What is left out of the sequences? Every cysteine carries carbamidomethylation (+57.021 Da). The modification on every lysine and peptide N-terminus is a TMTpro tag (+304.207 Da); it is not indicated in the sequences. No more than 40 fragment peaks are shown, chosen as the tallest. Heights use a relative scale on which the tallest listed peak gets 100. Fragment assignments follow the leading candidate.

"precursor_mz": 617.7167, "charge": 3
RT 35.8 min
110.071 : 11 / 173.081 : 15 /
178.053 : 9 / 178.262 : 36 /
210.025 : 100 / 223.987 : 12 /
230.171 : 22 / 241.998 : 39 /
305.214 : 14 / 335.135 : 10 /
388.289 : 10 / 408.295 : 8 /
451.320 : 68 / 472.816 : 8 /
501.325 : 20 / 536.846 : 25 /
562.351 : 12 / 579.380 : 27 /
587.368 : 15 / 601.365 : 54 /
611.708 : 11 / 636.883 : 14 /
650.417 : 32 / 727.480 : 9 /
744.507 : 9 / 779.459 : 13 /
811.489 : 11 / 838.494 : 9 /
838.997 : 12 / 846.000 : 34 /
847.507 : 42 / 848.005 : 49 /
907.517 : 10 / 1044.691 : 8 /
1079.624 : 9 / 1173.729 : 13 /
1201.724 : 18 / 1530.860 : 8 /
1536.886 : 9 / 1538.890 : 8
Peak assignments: 305.21 is whole tag | 451.32 is y1 | 472.82 is b6^2 | 501.33 is b7^2 | 536.85 is b8^2 | 562.35 is y2-17 | 579.38 is y2 | 601.37 is b9^2 | 611.71 is prec-18^3 | 636.88 is b10^2 | 650.42 is y3 | 727.48 is b4-17 | 744.51 is b4 | 779.46 is y4 | 907.52 is y6 | 1173.73 is a9 | 1201.72 is b9
ID: RIVAVTGAEAQK
P(correct): 99%
Modifications: only the fixed ones | Calculated mass: 1850.1235 Da | Precursor mass error: +2.6 ppm | Share of listed intensity explained: 42% | Precursor neutral mass: 1850.128 Da

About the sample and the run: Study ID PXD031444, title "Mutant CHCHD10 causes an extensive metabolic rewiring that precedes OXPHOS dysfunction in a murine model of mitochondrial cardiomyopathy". This sample is of Mus musculus origin. Conditions of this sample: material: heart. Digest: trypsin. Mass spectrometer: Orbitrap Fusion Lumos. Fragmentation method: HCD.